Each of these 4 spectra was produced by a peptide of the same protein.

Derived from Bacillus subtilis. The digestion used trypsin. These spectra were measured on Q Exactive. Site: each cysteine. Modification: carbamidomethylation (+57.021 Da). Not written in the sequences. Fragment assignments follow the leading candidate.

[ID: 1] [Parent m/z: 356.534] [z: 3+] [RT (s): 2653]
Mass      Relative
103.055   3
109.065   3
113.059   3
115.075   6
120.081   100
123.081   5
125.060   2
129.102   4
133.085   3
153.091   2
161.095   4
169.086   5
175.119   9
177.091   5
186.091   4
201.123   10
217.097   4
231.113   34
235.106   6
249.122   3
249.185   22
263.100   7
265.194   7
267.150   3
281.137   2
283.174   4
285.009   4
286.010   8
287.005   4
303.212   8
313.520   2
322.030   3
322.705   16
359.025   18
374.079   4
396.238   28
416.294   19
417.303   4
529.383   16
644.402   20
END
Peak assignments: y1+ at 175.119, y2+ at 303.212, y3+ at 416.294, y4+ at 529.383, y4++ at 265.194, y5+ at 644.402, y5++ at 322.705, y6++ at 396.238, y7+++ at 313.520, a2+ at 249.122, internal FD-CO at 235.106, internal FD at 263.100, imm(F) at 120.081
Proposed peptide: EFFDLLKR
Estimated confidence: 0.99

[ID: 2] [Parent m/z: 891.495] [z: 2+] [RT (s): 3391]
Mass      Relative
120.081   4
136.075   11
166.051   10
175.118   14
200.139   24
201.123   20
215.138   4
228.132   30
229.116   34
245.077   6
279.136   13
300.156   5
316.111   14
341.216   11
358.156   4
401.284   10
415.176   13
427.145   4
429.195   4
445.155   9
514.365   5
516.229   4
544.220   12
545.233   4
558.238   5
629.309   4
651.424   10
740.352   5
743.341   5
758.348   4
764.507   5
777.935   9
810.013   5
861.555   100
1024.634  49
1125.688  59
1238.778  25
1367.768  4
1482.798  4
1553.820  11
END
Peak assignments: y1+ at 175.118, y3+ at 401.284, y4+ at 514.365, y5+ at 651.424, y6+ at 764.507, y7+ at 861.555, y8+ at 1024.634, y9+ at 1125.688, y10+ at 1238.778, y11+ at 1367.768, y12+ at 1482.798, b2+ at 229.116, b3+ at 300.156, b4+ at 415.176, b5+ at 544.220, b7+ at 758.348, b7-H2O+ at 740.352, a2+ at 201.123, a5+ at 516.229, internal LT at 215.138, internal DE at 245.077, internal EAD at 316.111, internal DEL at 358.156, internal ADEL at 429.195, internal EADE at 445.155, imm(Y) at 136.075
Proposed peptide: VEADELTYPLHIIIR
Estimated confidence: 0.99

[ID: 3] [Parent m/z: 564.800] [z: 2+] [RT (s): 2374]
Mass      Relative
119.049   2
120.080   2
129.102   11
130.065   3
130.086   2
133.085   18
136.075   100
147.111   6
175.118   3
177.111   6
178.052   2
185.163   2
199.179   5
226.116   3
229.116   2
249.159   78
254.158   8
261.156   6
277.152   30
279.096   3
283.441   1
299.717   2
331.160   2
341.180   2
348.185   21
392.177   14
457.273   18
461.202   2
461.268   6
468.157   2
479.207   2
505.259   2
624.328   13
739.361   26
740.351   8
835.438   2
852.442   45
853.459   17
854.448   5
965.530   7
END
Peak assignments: y1+ at 147.111, y2+ at 261.156, y3+ at 348.185, y4+ at 461.268, y5+ at 624.328, y6+ at 739.361, y7+ at 852.442, y8+ at 965.530, b2+ at 277.152, b4+ at 505.259, y1-H2O+ at 129.102, y1-NH3+ at 130.086, y3-NH3+ at 331.160, a2+ at 249.159, internal ID at 229.116, internal DY at 279.096, internal IDY at 392.177, internal DYLS at 479.207, imm(Y) at 136.075
Proposed peptide: YLIDYLSNK
Estimated confidence: 0.99

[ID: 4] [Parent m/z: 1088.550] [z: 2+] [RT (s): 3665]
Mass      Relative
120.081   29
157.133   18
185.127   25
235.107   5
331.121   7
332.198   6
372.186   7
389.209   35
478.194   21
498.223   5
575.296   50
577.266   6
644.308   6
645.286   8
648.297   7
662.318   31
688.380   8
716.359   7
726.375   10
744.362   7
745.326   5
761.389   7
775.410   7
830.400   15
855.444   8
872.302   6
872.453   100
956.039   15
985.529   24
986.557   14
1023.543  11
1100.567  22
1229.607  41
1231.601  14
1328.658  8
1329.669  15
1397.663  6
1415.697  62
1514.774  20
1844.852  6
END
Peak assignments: y3+ at 389.209, y4+ at 575.296, y5+ at 688.380, y6+ at 775.410, y7+ at 872.453, y8+ at 985.529, y9+ at 1100.567, y10+ at 1229.607, y11+ at 1328.658, y12+ at 1415.697, y13+ at 1514.774, b2+ at 185.127, b3+ at 332.198, b6+ at 662.318, b7+ at 761.389, y3-NH3+ at 372.186, y7-NH3+ at 855.444, b6-H2O+ at 644.308, b6-NH3+ at 645.286, b7-NH3+ at 744.362, b8-H2O+ at 830.400, a2+ at 157.133, internal FS at 235.107, internal SNE at 331.121, internal FSNE at 478.194, imm(F) at 120.081
Proposed peptide: AIFSNEVSVEDLPSLWNQK
Estimated confidence: 0.99

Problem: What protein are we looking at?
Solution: Carboxypeptidase 1 (ypwA, P50848).

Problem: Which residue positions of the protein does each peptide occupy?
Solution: EFFDLLKR (9-16), VEADELTYPLHIIIR (349-363), AIFSNEVSVEDLPSLWNQK (369-387), YLIDYLSNK (486-494).

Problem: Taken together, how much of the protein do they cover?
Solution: 10% coverage, from 51 of 501 residues.